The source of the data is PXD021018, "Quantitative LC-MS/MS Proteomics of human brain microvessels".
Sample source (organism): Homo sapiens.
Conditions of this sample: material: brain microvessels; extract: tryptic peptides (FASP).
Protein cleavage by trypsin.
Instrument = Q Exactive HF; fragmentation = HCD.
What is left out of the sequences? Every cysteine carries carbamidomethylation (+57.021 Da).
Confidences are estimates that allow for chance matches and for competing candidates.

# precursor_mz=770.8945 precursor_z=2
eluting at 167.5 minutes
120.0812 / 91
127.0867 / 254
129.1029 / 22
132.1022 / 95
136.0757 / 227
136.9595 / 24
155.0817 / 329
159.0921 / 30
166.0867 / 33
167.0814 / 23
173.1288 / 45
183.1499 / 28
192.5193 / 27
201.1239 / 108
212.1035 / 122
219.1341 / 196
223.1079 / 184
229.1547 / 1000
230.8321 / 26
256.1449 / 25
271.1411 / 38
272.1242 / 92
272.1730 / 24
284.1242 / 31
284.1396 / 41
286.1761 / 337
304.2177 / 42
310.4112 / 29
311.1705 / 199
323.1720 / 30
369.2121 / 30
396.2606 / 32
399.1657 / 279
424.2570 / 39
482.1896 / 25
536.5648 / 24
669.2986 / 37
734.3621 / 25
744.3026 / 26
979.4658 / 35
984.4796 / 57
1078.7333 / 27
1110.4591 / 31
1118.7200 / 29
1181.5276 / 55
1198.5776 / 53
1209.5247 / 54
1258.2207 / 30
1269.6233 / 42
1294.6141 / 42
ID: VGNPWDPNVLYGPL
Match confidence: 0.85
Runners-up: none of these, probability 0.15
Chemical formula: C73H105N17O20
Calculated monoisotopic mass: 1539.7722 Da
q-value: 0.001
Organism: Homo sapiens
Observed mass: 1539.774 Da
Termini: one end was not made by the enzyme
Fragment annotation: a2 (129.1029), y1 (132.1022), Y immonium (136.0757), W immonium (159.0921), y2 (229.1547), b3 (271.1411), y3 (286.1761), int. PNV (311.1705), int. PWD (399.1657), int. PNVL (424.2570), b6 (669.2986), b9 (979.4658), b12-H2O (1294.6141)